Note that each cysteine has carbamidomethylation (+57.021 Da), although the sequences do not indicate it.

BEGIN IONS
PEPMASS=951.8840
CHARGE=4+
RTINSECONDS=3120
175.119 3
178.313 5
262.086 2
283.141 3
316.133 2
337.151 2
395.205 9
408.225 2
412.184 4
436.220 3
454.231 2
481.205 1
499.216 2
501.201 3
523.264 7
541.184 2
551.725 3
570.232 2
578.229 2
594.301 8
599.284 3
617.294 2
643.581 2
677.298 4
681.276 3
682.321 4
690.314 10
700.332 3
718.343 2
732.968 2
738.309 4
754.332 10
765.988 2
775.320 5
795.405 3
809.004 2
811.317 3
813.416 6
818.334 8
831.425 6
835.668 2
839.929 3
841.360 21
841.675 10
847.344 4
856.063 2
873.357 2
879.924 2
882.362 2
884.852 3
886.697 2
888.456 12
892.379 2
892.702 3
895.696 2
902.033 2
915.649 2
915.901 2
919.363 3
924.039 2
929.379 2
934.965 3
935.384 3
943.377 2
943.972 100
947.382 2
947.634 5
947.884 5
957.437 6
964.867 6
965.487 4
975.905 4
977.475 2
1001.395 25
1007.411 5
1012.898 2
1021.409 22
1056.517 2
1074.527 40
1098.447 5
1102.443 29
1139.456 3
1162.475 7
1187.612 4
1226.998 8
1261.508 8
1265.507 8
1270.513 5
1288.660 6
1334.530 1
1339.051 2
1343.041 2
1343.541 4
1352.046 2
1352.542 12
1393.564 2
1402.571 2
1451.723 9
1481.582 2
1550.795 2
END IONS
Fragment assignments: 175.12 y1, 395.21 y3, 523.26 y4, 594.30 y5, 754.33 y6, 841.36 y7, 1001.40 y8, 501.20 y8²⁺, 1102.44 y9, 551.73 y9²⁺, 1265.51 y10, 1352.54 y11, 1481.58 y12, 882.36 y15²⁺, 541.18 b4, 1139.46 b9, 570.23 b9²⁺, 811.32 b13²⁺, 884.85 b14²⁺, 964.87 b15²⁺, 643.58 b15³⁺, 1021.41 b16²⁺, 681.28 b16³⁺, 1098.45 b18²⁺, 1162.48 b19²⁺, 775.32 b19³⁺, 1227.00 b20²⁺, 818.33 b20³⁺, 1270.51 b21²⁺, 847.34 b21³⁺, 1352.05 b22²⁺, 1402.57 b23²⁺, 935.38 b23³⁺, 412.18 y7-H2O²⁺, 1334.53 y11-H2O, 873.36 y15-H2O²⁺, 1007.41 b8-NH3, 1012.90 b16-NH3²⁺, 1261.51 b21-H2O²⁺, 1343.04 b22-H2O²⁺, 1343.54 b22-NH3²⁺, 1393.56 b23-H2O²⁺, 947.38 parent-H2O⁴⁺, 947.63 parent-NH3⁴⁺, 262.09 internal TC, 283.14 internal PGQ, 499.22 internal PGQES, 599.28 internal PERTD, 947.88 parent-NH3⁴⁺ isotope
Matches:
#1 NECHPERTDGCQHFCLPGQESYTCSCAQGYR (0.99)
Mods: only the fixed ones
Elemental formula: C153H226N50O55S5
Theoretical neutral mass: 3803.5028 Da
Precursor mass error: +1.1 ppm
Intensity explained: 48%
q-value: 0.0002
Source protein: Vitamin K-dependent protein Z (PROZ, P22891)
Organism: Homo sapiens
Observed mass: 3803.507 Da

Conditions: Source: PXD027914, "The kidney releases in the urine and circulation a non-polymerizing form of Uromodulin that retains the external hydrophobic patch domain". Species sampled: Homo sapiens. Experimental condition: method: Orbitrap Fusion Lumos, trypsin digest, EThcD. The protein sample was treated with trypsin for digestion. MS2 fragmentation method: HCD.